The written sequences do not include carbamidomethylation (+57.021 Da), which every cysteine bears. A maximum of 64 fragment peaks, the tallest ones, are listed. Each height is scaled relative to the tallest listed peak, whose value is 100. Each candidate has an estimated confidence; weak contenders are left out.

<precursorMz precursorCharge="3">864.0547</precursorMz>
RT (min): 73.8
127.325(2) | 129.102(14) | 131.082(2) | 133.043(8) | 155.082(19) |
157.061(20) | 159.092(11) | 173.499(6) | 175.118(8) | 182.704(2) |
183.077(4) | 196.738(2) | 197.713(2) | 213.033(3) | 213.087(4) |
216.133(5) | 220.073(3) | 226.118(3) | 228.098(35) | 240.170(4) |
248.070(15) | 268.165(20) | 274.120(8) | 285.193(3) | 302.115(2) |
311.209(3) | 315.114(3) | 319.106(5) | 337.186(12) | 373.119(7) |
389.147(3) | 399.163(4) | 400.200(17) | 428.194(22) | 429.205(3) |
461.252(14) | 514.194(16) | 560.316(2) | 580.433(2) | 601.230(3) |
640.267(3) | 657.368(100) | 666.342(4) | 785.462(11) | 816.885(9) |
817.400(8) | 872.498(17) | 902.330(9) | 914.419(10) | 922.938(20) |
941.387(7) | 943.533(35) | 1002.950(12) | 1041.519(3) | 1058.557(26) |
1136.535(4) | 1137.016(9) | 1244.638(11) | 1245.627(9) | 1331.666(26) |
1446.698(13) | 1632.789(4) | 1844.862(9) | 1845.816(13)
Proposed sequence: SCAPGLCPDWDSWDASKPVTNAR
ID confidence: 99%
Mods: only the fixed ones
Chemical formula: C110H164N32O37S2
Bond coverage: 16 of 22
Taxon: Homo sapiens
Residues the ladder does not order: S1-C2, P4-L6, P8-D9, T20-A22
Fragment ions: 133.043: imm(C(cam)); 155.082: int PG; 159.092: imm(W); 175.118: y1; 213.087: int PD; 216.133: int SK; 220.073: a2; 226.118: int APG; 248.070: b2; 268.165: int PGL; 274.120: int LC; 302.115: int DW; 319.106: b3; 373.119: int CPD; 389.147: int WDS; 428.194: int PGLC; 461.252: y4; 514.194: int PDWD; 560.316: y5; 601.230: int PDWDS; 657.368: y6; 666.342: y12++; 785.462: y7; 816.885: y14++; 872.498: y8; 914.419: y16-NH3++; 922.938: y16++; 943.533: y9; 1002.950: y17++; 1041.519: y10-NH3; 1058.557: y10; 1136.535: y20++; 1244.638: y11; 1331.666: y12; 1446.698: y13; 1632.789: y14; 1844.862: y16

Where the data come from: Derived from Homo sapiens. Fragment ions were generated by HCD.